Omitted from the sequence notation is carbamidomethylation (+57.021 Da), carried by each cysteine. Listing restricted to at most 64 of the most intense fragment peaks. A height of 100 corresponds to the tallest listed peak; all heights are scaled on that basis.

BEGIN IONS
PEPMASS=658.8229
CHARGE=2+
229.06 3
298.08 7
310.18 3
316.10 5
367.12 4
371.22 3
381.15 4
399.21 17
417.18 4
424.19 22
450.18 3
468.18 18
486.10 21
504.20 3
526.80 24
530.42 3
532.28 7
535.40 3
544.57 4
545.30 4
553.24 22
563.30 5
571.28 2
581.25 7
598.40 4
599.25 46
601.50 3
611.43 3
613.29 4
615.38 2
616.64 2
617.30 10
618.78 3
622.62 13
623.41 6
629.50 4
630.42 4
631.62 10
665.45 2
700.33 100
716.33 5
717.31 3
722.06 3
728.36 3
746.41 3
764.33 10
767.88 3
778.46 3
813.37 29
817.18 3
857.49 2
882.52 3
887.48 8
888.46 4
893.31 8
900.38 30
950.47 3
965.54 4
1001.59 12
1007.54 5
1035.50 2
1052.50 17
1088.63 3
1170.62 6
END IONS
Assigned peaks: 229.06 is b2; 298.08 is b3-H2O; 310.18 is y2; 316.10 is b3; 367.12 is y3; 399.21 is b4-H2O; 417.18 is b4; 424.19 is y4; 486.10 is b5-H2O; 504.20 is b5; 553.24 is y5; 599.25 is b6-H2O; 617.30 is b6; 700.33 is y6; 746.41 is b7-H2O; 764.33 is b7; 813.37 is y7; 893.31 is b8; 900.38 is y8; 950.47 is b9; 1001.59 is y9; 1007.54 is b10; 1088.63 is y10; 1170.62 is b11
Putative peptide: [Formyl]-SLSTSIFEGGYK
Conf.: 0.90
Elemental formula: C59H89N13O21
Calculated monoisotopic mass: 1315.6296 Da
Error: +1.3 ppm
Measured neutral mass: 1315.631 Da
Order not fixed by the main ion series: S1-L2

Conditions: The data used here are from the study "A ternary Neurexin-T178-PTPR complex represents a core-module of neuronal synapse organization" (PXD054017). The study covers Mus musculus and Rattus norvegicus. Recorded for this sample: material: brain membrane fraction; treatment: affinity purification with anti-NRX1-3; method: Orbitrap Elite, CID top10. Protein digestion was performed with trypsin. Expect fragment mass errors of up to 0.5 m/z.